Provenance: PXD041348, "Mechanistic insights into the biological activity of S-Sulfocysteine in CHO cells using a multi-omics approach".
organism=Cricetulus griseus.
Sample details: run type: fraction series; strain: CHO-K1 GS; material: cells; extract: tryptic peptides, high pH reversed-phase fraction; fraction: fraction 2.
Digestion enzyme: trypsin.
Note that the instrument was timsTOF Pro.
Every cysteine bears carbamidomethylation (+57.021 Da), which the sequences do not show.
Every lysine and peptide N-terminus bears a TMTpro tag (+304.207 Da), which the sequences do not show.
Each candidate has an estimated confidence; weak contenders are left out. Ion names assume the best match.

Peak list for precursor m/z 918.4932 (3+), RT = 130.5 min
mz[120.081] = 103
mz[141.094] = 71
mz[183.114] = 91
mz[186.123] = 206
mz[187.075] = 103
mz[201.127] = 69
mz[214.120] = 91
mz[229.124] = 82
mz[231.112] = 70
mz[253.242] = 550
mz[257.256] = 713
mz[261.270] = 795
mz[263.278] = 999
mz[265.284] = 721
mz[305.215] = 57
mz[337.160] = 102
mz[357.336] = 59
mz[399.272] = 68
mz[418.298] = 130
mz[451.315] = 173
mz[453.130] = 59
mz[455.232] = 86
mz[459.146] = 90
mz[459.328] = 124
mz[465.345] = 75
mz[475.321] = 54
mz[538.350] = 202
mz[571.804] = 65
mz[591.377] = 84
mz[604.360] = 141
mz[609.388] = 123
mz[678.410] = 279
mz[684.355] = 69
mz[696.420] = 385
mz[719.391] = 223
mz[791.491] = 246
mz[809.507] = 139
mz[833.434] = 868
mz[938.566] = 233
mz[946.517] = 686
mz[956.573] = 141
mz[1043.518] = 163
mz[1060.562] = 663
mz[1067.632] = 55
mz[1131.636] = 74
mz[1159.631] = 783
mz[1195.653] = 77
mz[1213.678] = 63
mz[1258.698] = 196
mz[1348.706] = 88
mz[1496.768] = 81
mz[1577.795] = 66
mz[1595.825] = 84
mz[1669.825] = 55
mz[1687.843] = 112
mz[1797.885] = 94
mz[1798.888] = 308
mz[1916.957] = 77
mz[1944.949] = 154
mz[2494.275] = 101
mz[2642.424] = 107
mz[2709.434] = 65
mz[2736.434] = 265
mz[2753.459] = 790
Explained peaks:
b5 833.434
parent 2753.459
b8 1159.631
b6 946.517
b7 1060.562
y4 696.420
y4-H2O 678.410
y5-H2O 791.491
y6-H2O 938.566
b4 719.391
int NV-CO 186.123
y2 538.350
b9 1258.698
y1 451.315
b7-NH3 1043.518
b15 1944.949
b3 604.360
y6 956.573
y5 809.507
b1 418.298
y3 609.388
F immonium 120.081
b14 1797.885
int NV 214.120
y3-H2O 591.377
a15 1916.957
y8-H2O 1195.653
a8 1131.636
y10-NH3^2 684.355
y12-NH3 1577.795
y8 1213.678
cleaved tag 305.215
b13 1669.825
b2 475.321
Plausible peptides:
1) LGEDNINVVE(-18.01)GNEQFISASK (confidence 70%)
2) LGEDNINVVEGNE(-18.01)QFISASK (confidence 15%)
Organism: Bos taurus; Observed mass: 2752.458 Da